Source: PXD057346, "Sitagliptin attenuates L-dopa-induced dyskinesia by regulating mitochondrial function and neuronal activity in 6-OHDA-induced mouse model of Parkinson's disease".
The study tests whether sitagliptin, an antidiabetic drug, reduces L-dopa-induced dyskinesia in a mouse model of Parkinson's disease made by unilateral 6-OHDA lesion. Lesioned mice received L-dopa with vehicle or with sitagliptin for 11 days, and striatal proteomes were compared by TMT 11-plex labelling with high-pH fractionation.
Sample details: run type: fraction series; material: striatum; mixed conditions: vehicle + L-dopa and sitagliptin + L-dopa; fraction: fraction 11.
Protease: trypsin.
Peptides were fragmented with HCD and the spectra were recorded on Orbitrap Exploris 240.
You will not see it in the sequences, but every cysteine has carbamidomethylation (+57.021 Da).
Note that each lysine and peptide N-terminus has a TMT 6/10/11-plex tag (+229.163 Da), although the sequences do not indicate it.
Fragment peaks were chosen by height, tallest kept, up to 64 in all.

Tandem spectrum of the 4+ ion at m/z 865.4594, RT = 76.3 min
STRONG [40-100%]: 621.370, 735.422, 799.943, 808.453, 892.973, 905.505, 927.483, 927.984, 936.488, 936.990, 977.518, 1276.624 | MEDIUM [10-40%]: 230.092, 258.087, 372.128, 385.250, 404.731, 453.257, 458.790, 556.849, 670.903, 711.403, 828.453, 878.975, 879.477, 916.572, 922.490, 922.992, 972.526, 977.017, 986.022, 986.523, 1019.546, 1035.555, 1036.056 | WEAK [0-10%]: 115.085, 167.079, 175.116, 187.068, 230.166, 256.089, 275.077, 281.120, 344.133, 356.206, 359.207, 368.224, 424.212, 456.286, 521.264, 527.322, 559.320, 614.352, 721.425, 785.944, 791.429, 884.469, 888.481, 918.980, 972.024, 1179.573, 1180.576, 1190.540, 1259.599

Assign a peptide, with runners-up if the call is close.
ETVKPVEVEEGESVVLPCNPPPSAAPLR - 0.99

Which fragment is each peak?
- 175.116: y1
- 187.068: int. EG
- 230.092: int. PC-CO
- 230.166: intact tag
- 258.087: int. PC
- 275.077: int. CN
- 356.206: y7(2+)
- 359.207: b1
- 368.224: y3-NH3
- 372.128: int. PCN
- 385.250: y3
- 404.731: y8(2+)
- 424.212: int. PPSAA
- 453.257: y9(2+)
- 456.286: y4
- 458.790: b4(2+)
- 521.264: int. PPPSAA
- 527.322: y5
- 556.849: b6(2+)
- 559.320: b3
- 614.352: y6
- 621.370: b7(2+)
- 670.903: b8(2+)
- 711.403: y7
- 735.422: b9(2+)
- 791.429: y8-NH3
- 799.943: b10(2+)
- 808.453: y8
- 828.453: b11(2+)
- 888.481: y9-NH3
- 892.973: b12(2+)
- 905.505: y9
- 916.572: b4
- 927.483: b13-H2O(2+)
- 927.984: b13-NH3(2+)
- 936.488: b13(2+)
- 936.990: b13(2+)+i
- 977.017: b14-H2O(2+)
- 977.518: b14-NH3(2+)
- 986.022: b14(2+)
- 986.523: b14(2+)+i
- 1019.546: y10
- 1035.555: b15(2+)
- 1036.056: b15(2+)+i
- 1179.573: y11
- 1180.576: y11+i
- 1259.599: y12-NH3
- 1276.624: y12

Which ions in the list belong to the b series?
b1, b3, b4, b6, b7, b8, b9, b10, b11, b12, b13, b14 and b15.